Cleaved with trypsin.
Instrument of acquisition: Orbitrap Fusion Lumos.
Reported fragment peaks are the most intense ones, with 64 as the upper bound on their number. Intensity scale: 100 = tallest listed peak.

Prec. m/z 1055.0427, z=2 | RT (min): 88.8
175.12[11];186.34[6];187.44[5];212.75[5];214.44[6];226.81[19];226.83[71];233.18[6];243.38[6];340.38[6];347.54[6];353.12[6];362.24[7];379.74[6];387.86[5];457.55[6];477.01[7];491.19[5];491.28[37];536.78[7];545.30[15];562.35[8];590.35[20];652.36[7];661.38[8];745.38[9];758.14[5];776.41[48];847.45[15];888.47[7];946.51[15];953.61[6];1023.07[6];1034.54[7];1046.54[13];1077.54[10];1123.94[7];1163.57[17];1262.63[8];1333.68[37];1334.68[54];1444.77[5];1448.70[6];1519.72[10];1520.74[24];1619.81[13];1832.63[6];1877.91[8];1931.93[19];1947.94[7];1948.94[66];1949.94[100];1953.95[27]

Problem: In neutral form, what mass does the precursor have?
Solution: Multiplying (m/z − 1.00728) by 2 gives a neutral mass of 2108.071 Da.

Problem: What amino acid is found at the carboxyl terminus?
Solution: The residue is arginine (R).

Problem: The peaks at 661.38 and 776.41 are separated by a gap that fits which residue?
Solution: Here the gap is 115.03, a match for aspartate (D) with its residue mass of 115.03.

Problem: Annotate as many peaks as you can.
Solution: 175.12 = y1 +R | 545.30 = y4 +LQE | 888.47 = y7 +LTE | 1163.57 = y10 +SGM | 1262.63 = y11 +V | 1333.68 = y12 +A | 1448.70 = y13 +D | 1519.72 = y14 +A | 362.24 = b1 +(+304.21)-G | 491.28 = b2 +E | 590.35 = b3 +V | 661.38 = b4 +A | 776.41 = b5 +D | 847.45 = b6 +A | 946.51 = b7 +V | 1334.68 = b11 | 562.35 = a3 | 1046.54 = precursor-NH3 2+

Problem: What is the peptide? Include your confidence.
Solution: (+304.21)-GEVADAVSGMLTELQER - 99%